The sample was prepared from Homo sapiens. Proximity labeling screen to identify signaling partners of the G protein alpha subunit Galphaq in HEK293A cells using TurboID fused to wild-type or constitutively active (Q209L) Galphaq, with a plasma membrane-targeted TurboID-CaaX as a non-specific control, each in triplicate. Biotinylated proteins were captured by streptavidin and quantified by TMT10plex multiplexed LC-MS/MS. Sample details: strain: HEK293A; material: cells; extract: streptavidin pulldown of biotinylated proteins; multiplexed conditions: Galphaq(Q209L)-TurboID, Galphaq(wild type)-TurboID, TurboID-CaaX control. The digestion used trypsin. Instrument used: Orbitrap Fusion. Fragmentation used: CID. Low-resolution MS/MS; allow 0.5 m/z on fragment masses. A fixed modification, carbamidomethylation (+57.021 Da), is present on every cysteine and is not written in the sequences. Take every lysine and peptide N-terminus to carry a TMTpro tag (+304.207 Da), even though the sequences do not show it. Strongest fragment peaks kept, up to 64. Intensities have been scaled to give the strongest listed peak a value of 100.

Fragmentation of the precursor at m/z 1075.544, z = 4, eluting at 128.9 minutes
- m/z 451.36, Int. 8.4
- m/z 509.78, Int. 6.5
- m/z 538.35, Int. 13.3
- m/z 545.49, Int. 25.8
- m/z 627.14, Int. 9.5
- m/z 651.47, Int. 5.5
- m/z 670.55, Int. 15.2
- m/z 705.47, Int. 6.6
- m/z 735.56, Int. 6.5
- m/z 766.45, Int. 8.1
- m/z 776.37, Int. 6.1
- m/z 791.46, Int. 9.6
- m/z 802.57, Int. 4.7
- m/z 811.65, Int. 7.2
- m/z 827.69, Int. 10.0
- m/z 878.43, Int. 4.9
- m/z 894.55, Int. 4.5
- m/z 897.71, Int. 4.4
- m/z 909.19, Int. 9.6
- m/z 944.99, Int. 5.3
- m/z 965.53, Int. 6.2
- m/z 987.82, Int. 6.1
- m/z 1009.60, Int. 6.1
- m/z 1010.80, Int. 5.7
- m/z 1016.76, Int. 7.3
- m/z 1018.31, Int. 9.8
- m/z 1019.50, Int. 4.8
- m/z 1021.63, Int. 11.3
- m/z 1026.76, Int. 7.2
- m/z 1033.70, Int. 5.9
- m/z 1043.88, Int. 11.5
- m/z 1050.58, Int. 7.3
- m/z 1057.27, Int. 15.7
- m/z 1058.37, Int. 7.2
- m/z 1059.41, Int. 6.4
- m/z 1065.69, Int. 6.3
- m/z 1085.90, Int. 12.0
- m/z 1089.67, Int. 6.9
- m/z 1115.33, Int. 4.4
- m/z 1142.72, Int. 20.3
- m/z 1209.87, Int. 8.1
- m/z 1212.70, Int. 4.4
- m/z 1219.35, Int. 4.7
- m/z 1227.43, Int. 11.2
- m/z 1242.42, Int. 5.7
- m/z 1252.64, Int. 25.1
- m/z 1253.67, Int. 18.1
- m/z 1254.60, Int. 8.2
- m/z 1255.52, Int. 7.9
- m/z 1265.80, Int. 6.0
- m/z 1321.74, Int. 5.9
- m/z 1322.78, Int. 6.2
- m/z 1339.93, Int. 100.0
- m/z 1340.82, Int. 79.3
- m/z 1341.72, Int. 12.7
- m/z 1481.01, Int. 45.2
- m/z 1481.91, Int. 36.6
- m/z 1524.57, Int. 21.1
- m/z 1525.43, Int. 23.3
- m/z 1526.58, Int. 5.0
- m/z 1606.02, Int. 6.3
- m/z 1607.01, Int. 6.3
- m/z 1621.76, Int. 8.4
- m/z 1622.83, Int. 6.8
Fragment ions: 451.36 is y1, 538.35 is y2, 545.49 is b11++, 651.47 is y3, 670.55 is b13++, 705.47 is b6, 766.45 is y4, 776.37 is b7, 827.69 is y14++, 894.55 is y5, 909.19 is y15++, 965.53 is y6, 1065.69 is b21++, 1089.67 is b11, 1142.72 is b23++, 1227.43 is y22++, 1252.64 is b12, 1253.67 is b12 isotope, 1321.74 is b13-H2O, 1339.93 is y24++, 1481.01 is y27++, 1524.57 is y28++, 1606.02 is y29++, 1621.76 is b16, 1622.83 is b16 isotope
Candidate peptides: {"ASGAGGAGGQAYSPGQPQGLLGPQAYGQGFGGGQAQDLSK": "90%"}
Molecular formula: C174[13C]14H290N50[15N]4O61
Calculated monoisotopic mass: 4298.1602 Da
Matched intensity: 50%
Bond coverage: 17 of 39
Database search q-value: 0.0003
Protein match: Proline-rich protein 12 (PRR12, Q9ULL5)
Location: 432-471
Measured neutral mass: 4298.147 Da
Order taken from the database: A1-G6, G8-A11, P14-Q16, P17-Q18, G19-L21, G22-P23, Q24-A25, G27-Q34